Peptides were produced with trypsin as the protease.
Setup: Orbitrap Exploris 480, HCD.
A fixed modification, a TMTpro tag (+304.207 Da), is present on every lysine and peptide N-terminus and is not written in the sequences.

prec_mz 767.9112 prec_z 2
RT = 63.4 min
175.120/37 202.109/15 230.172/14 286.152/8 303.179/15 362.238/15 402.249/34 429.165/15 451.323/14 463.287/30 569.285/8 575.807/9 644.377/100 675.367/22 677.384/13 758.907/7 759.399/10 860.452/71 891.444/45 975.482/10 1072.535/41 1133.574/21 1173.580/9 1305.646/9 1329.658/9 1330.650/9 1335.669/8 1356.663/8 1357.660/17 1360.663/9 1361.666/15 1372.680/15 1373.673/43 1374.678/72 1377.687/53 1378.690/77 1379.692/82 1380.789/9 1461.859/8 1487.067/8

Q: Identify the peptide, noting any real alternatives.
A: GTPDTDLEVQR
Match confidence: confident

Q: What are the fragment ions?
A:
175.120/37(y1) 202.109/15(?) 230.172/14(?) 286.152/8(y2-NH3) 303.179/15(y2) 362.238/15(b1) 402.249/34(y3) 429.165/15(internal PDTD) 451.323/14(?) 463.287/30(b2) 569.285/8(?) 575.807/9(?) 644.377/100(y5) 675.367/22(b4) 677.384/13(?) 758.907/7(parent-H2O^2) 759.399/10(y6) 860.452/71(y7) 891.444/45(b6) 975.482/10(y8) 1072.535/41(y9) 1133.574/21(b8) 1173.580/9(y10) 1305.646/9(?) 1329.658/9(?) 1330.650/9(?) 1335.669/8(?) 1356.663/8(?) 1357.660/17(?) 1360.663/9(?) 1361.666/15(?) 1372.680/15(?) 1373.673/43(?) 1374.678/72(?) 1377.687/53(?) 1378.690/77(?) 1379.692/82(?) 1380.789/9(?) 1461.859/8(?) 1487.067/8(?)

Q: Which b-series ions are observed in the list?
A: b1, b2, b4, b6 and b8.